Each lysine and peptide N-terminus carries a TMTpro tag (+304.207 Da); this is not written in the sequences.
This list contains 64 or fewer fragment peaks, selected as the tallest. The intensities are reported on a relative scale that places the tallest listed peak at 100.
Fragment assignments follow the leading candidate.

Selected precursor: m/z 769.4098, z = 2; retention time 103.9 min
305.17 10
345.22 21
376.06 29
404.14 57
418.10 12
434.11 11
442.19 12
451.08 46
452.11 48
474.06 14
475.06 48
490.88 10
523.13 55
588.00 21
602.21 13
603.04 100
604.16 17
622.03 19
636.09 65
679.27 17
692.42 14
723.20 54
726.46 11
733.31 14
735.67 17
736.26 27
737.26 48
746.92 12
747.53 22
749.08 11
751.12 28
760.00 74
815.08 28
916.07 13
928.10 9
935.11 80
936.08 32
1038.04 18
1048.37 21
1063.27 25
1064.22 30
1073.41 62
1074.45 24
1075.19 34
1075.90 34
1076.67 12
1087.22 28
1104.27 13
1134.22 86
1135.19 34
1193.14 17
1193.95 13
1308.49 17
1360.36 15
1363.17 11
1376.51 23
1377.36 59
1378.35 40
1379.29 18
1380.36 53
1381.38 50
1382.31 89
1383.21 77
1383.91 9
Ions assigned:
| m/z | ion |
|---|---|
| 603.04 | y5 |
| 1134.22 | y10 |
| 935.11 | b6 |
| 760.00 | p-H2O++ |
| 404.14 | b1 |
| 723.20 | b4 |
| 475.06 | b2 |
| 1135.19 | y10 isotope |
| 936.08 | b6 isotope |
| 1064.22 | b7 |
| 376.06 | a1 |
| 815.08 | y7 |
| 1063.27 | y9 |
| 345.22 | y3 |
| 622.03 | b3 |
| 474.06 | y4 |
| 916.07 | y8 |
Peptide candidates:
- VAFTPDEEIGR: firm, 99%
Mods: only the fixed ones; Elemental formula: C62[13C]7H109N15[15N]2O22; Theoretical neutral mass: 1536.8109 Da; Precursor mass error: -3.8 ppm; Intensity explained: 37%; Backbone bonds with an ion: 7 of 10; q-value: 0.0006; Observed mass: 1536.805 Da; Order not fixed by the main ion series: P5-D6, I9-R11

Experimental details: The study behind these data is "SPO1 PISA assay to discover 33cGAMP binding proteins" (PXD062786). The sample derives from Bacillus phage SPO1. Infected lysate plus ligand (200 µM) heated 48–58 °C; soluble fraction reduced, alkylated, precipitated, trypsin/LysC digested, TMTpro 16-plex labelled, pooled, high-pH fractionated (6); Orbitrap Eclipse with FAIMS, 180-min nanoLC, SPS-MS3 quantification. Recorded for this sample: material: phage-infected cell lysate; extract: soluble protein after heat treatment (PISA); multiplexed conditions: buffer control, 3′3′-cGAMP 200 µM, 3′3′-cGG 200 µM; heat gradient 48–58 °C. Digestion enzyme: trypsin. Recorded with CID fragmentation (instrument: Orbitrap Eclipse). Fragments were measured at unit resolution, so match them within 0.5 m/z.